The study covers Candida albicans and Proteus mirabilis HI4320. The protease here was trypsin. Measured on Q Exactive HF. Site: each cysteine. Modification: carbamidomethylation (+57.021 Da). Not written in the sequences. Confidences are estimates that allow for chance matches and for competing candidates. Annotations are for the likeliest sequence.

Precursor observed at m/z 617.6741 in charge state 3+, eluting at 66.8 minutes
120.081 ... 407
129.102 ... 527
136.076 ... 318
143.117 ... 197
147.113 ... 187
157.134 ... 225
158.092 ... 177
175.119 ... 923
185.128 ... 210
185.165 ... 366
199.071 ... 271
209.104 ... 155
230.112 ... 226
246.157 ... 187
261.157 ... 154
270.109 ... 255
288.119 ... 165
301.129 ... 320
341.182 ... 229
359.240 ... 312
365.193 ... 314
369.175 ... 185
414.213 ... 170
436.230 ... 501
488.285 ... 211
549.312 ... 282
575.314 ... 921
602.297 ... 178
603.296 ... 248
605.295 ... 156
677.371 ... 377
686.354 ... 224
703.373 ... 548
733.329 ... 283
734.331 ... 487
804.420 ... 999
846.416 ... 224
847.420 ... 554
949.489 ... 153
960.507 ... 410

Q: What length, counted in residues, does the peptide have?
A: Its length is 17 residues.

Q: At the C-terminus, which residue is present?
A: Arginine (R)

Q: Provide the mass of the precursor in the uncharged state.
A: Neutral mass: 1850.000 Da; formula: (m/z − 1.00728) × 3.

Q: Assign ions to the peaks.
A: 175.119 (y1), 246.157 (y2), 359.240 (y3), 488.285 (y4), 575.314 (y5), 703.373 (y6), 804.420 (y7), 960.507 (y9), 365.193 (b3), 436.230 (b4), 549.312 (b5), 677.371 (b6), 158.092 (y1-NH3), 157.134 (int. AL-CO), 185.128 (int. AL), 209.104 (int. HA), 230.112 (int. TQ)

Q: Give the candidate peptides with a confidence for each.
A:
- LNHALQLTGVTQSELAR | near certain, 99%
Likely also present: ESAVLMTYYR (2+), giving 288.119 (b3), 602.297 (y4), 733.329 (y5), 846.416 (y6)